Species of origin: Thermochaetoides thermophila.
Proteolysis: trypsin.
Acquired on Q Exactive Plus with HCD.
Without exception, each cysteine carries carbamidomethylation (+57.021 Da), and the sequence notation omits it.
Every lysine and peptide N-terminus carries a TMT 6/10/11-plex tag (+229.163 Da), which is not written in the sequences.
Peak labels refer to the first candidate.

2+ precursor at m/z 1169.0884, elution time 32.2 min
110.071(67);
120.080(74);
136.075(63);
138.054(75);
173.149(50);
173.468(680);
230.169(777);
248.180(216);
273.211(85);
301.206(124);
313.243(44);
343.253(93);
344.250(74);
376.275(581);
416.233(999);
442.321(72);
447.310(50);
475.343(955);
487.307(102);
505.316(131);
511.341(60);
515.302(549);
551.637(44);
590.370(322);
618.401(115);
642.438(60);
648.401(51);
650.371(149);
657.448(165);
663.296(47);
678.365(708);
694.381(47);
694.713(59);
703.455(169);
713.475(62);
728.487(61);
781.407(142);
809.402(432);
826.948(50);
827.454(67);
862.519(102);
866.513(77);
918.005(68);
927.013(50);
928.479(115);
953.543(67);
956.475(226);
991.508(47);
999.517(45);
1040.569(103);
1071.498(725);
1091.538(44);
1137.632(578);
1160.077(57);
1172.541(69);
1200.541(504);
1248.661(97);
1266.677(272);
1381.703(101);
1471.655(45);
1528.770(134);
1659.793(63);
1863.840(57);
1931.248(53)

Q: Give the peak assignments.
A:
* 376.275 = y1 +K
* 475.343 = y2 +V
* 590.370 = y3 +D
* 703.455 = y4 +L
* 866.513 = y5 +Y
* 953.543 = y6 +S
* 1040.569 = y7 +S
* 1137.632 = y8 +P
* 1266.677 = y9 +E
* 1381.703 = y10 +D
* 1528.770 = y11 +F
* 301.206 = b1 +A
* 416.233 = b2 +D
* 515.302 = b3 +V
* 678.365 = b4 +Y
* 809.402 = b5 +M
* 956.475 = b6 +F
* 1071.498 = b7 +D
* 1200.541 = b8 +E
* 1471.655 = b11 +PSS
* 1248.661 = y9-H2O
* 273.211 = a1
* 487.307 = a3
* 650.371 = a4
* 781.407 = a5
* 928.479 = a6
* 1172.541 = a8
* 1160.077 = precursor-H2O++
* 663.296 = internal PSSYLD
* 120.080 = immonium F
* 136.075 = immonium Y
* 230.169 = tag ion

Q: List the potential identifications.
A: ADVYMFDEPSSYLDVK [confident]

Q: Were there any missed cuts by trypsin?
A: Zero missed sites.

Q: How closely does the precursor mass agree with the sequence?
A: Theoretical m/z 1169.0899; mass error -1.3 ppm.